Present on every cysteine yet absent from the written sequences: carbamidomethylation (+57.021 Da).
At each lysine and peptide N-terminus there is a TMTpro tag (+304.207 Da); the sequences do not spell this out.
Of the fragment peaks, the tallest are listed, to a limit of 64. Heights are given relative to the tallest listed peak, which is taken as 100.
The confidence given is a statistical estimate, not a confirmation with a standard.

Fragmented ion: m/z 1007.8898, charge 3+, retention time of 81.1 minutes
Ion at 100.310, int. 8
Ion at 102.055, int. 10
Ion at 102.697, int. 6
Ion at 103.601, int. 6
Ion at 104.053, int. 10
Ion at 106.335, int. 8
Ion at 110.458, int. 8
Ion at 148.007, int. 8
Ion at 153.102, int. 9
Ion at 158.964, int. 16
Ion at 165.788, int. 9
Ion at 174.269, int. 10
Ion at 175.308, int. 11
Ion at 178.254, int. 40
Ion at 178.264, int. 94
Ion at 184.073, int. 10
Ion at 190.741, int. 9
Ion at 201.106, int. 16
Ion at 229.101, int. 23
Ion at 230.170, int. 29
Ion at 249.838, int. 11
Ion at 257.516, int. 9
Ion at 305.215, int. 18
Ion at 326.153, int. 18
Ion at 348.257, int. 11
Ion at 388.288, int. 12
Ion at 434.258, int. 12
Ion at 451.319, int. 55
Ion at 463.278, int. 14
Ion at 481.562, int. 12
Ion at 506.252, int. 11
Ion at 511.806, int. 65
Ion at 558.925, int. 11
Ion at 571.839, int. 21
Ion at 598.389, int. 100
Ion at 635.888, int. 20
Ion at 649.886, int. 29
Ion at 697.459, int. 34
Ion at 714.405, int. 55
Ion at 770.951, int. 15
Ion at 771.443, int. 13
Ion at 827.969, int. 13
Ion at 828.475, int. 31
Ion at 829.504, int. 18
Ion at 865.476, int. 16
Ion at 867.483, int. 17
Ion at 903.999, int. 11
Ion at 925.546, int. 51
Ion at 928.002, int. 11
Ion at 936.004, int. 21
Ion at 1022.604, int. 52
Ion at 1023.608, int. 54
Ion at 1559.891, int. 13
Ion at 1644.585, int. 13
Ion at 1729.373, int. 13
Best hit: EKFEGVELNTDEPPMVFK, probability 0.99
PTMs: only the fixed ones; Chemical formula: C119[13C]21H220N24[15N]6O40S; Precursor mass error: +4.1 ppm; Explained intensity: 56%; Bonds covered: 12 of 17; Protein's organism: Mus musculus; Observed mass: 3020.648 Da
Interpreted peaks:
102.055 → E immonium
104.053 → M immonium
201.106 → internal PM-CO
229.101 → internal PM
305.215 → cleaved tag
326.153 → internal PPM
434.258 → b1
451.319 → y1
463.278 → y5 2+
511.806 → y6 2+
571.839 → b4 2+
598.389 → y2
649.886 → b6 2+
697.459 → y3
714.405 → b7 2+
770.951 → b8 2+
827.969 → b9 2+
925.546 → y5
936.004 → b11 2+
1022.604 → y6
1023.608 → y6 isotope

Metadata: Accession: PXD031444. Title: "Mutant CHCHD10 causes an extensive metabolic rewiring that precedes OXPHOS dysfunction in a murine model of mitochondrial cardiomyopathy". Sample origin: Mus musculus. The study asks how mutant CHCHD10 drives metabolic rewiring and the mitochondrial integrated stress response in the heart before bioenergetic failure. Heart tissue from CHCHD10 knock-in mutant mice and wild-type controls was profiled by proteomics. The proteins had been digested by trypsin. Note that the data were acquired on Orbitrap Fusion Lumos with HCD fragmentation.